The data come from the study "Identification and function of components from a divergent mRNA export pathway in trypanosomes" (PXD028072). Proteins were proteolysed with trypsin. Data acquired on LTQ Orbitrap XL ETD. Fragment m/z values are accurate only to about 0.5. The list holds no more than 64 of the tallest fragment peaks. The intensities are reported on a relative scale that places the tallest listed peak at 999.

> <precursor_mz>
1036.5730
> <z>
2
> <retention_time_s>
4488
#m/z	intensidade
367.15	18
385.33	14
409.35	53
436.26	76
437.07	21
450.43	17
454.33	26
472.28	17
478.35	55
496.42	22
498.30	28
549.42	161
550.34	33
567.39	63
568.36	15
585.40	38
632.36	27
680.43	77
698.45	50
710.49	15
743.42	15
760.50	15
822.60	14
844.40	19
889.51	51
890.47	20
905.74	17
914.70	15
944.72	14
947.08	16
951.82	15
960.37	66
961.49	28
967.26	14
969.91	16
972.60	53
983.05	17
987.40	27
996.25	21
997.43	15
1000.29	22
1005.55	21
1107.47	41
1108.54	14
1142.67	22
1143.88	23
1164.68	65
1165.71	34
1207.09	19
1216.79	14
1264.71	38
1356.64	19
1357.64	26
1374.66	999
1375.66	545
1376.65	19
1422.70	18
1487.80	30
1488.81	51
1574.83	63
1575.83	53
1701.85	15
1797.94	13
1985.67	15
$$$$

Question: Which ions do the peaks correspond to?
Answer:
632.36 → y5
889.51 → y7 +EQ
960.37 → y8 +A
1107.47 → y9 +F
1164.68 → y10 +G
1374.66 → y12 +PL
1487.80 → y13 +I
1574.83 → y14 +S
498.30 → b5
585.40 → b6 +S
698.45 → b7 +I
1357.64 → y12-NH3
567.39 → b6-H2O
680.43 → b7-H2O
568.36 → b6-H2O isotope
890.47 → y7 isotope
961.49 → y8 isotope
1108.54 → y9 isotope
1375.66 → y12 isotope
1575.83 → y14 isotope

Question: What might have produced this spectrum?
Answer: {"IISAISIPLGFAEQLQDTR": "very high, 99%"}

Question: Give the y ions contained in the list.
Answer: y5, y7, y8, y9, y10, y12, y13 and y14.

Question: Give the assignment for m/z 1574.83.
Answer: At m/z 1574.83 the ion is y14, which denotes the last 14 residues (SIPLGFAEQLQDTR), charge 1+.

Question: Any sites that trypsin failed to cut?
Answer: The peptide contains none.